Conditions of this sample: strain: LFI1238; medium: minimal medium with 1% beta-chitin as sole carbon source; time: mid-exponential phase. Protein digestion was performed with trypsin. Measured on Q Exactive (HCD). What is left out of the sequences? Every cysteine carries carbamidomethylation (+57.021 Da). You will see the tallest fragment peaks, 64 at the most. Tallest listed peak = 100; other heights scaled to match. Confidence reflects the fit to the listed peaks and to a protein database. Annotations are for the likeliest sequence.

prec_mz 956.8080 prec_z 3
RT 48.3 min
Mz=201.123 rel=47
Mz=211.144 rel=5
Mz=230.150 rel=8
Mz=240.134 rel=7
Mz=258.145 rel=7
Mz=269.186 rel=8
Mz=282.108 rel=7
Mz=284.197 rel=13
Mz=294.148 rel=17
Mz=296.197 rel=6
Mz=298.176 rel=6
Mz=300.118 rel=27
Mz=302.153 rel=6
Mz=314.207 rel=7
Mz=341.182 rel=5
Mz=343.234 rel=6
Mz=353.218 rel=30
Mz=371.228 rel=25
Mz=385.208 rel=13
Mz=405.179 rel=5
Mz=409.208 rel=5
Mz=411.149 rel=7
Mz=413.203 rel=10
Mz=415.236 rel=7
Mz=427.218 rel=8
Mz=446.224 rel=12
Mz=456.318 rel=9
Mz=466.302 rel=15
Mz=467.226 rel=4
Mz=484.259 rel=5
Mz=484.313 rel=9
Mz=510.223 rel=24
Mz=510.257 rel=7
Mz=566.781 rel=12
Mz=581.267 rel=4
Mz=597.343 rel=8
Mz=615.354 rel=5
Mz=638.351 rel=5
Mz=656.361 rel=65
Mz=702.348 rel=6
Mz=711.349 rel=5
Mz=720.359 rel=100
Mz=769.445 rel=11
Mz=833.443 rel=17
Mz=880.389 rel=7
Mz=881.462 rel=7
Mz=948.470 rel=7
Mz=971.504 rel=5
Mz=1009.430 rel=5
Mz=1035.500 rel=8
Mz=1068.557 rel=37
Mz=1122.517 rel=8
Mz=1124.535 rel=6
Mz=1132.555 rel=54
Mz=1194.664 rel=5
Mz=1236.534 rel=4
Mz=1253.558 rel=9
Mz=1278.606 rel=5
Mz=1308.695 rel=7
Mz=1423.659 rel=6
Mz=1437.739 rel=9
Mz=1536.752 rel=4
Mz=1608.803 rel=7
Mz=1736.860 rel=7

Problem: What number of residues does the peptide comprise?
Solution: 26 residues long.

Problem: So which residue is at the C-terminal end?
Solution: K, lysine.

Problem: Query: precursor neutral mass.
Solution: 2867.402 Da. Working: subtract the proton mass 1.00728 from the m/z, then multiply by 3.

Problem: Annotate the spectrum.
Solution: 201.123 b2, 211.144 internal IP, 230.150 y2-CH4SO, 282.108 internal PSD-H2O, 284.197 internal IIG, 294.148 y2, 296.197 b3-H2O, 298.176 internal PLS, 300.118 internal PSD, 302.153 internal GLM, 314.207 b3, 343.234 a4, 353.218 b4-H2O, 371.228 b4, 405.179 y3-H2O, 413.203 internal PSDI, 415.236 internal IGLM, 427.218 internal PLSE, 446.224 y4-CH4SO, 456.318 a5, 466.302 b5-H2O, 467.226 internal IESH, 484.313 b5, 510.223 y4, 510.257 internal PSDIP, 566.781 y10(2+), 597.343 b6-H2O, 615.354 b6, 656.361 y6-CH4SO, 702.348 y6-H2O, 720.359 y6, 769.445 y7-CH4SO, 833.443 y7, 948.470 y8, 971.504 y9-CH4SO, 1035.500 y9, 1068.557 y10-CH4SO, 1132.555 y10, 1194.664 b11, 1308.695 b12, 1437.739 b13, 1608.803 b15, 1736.860 b16

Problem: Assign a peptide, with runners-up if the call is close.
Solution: SIIGLMIESHLNEGNQPSDIPLSEM[+15.9949]K
Reliability: 99%
Runners-up: none

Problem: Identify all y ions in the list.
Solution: y2, y4, y6, y7, y8, y9 and y10.